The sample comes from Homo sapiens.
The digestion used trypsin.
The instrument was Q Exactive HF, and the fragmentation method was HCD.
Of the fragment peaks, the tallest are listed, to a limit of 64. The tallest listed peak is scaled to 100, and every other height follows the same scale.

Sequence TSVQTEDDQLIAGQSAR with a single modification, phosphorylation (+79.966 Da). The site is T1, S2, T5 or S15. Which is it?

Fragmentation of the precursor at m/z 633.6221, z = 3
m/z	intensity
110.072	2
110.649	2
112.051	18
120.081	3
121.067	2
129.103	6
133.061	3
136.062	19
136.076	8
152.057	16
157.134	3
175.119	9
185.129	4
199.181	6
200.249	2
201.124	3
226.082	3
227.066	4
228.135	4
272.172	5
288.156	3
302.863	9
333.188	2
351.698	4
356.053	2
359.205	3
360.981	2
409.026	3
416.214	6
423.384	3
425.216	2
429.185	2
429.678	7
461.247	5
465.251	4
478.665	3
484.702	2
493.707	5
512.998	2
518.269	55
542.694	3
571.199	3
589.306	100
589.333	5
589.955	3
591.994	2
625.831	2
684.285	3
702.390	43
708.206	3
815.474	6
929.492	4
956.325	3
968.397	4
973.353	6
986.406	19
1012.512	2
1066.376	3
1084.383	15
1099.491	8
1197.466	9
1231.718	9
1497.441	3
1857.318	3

The signal assigned to b3 at 288.156 and b4 at 416.214 is compatible with T5 and not with S2. ion(s): b3 at 288.156 and b4 at 416.214 | fits: T5 | does not fit: T1. Judged by y5 at 518.269, y6 at 589.306 and y7 at 702.390, the fit is to T5 and not to S15. The site is T5: TSVQT[Phospho]EDDQLIAGQSAR.

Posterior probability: 98%
Peak identities: 157.134 [int. IA-CO] | 175.119 [y1] | 185.129 [int. IA] | 228.135 [int. VQ] | 288.156 [b3] | 333.188 [y3] | 351.698 [y7^2] | 416.214 [b4] | 461.247 [y4] | 518.269 [y5] | 589.306 [y6] | 702.390 [y7] | 815.474 [y8] | 956.325 [b8] | 986.406 [b9-H3PO4] | 1066.376 [b9-H2O] | 1084.383 [b9] | 1099.491 [b10-H3PO4] | 1197.466 [b10]